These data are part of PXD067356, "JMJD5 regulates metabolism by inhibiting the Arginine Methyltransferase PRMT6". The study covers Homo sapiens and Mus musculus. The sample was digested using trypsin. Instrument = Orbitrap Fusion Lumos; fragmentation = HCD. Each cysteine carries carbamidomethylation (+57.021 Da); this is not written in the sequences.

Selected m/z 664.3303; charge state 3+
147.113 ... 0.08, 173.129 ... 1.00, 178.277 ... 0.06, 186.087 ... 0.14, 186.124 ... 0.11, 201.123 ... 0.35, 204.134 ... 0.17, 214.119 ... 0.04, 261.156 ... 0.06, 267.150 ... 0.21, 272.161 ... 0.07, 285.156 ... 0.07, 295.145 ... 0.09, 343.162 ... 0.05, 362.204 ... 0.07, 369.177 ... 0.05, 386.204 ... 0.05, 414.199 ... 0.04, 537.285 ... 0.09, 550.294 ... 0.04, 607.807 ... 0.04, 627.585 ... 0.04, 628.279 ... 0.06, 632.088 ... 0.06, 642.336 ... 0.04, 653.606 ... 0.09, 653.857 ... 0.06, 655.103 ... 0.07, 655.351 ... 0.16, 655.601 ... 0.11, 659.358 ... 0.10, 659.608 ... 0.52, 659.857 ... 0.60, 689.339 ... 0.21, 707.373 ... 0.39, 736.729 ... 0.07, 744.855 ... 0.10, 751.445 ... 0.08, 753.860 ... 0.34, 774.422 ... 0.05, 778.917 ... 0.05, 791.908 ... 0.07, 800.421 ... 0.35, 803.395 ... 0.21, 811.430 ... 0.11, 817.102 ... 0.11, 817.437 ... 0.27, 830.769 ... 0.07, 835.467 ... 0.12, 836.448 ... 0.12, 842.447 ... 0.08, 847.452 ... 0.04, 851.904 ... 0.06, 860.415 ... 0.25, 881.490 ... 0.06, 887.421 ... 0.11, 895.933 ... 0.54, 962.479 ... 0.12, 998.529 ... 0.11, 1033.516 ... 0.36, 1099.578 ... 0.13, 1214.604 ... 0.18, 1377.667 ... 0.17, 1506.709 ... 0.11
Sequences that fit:
- SLANVEYDTYKPTFTNK (confidence 0.99)
Chemical formula: C90H135N21O30
Backbone bonds with an ion: 13 of 16
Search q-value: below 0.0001
Fragment assignments:
173.129	a2
895.933	y15++
707.373	y6
201.123	b2
753.860	y12++
860.415	y14++
803.395	y13++
689.339	y11++
1214.604	y10
1377.667	y11
186.087	int. AN
1099.578	y9
835.467	y7
887.421	y15-NH3++
998.529	y8
186.124	int. NV-CO
1506.709	y12
744.855	y12-H2O++
147.113	y1
272.161	b3
362.204	y3
285.156	int. ANV
261.156	y2
851.904	y14-NH3++
369.177	b4-NH3
386.204	b4
343.162	int. NVE
550.294	y9++
607.807	y10++
414.199	int. ANVE
214.119	int. NV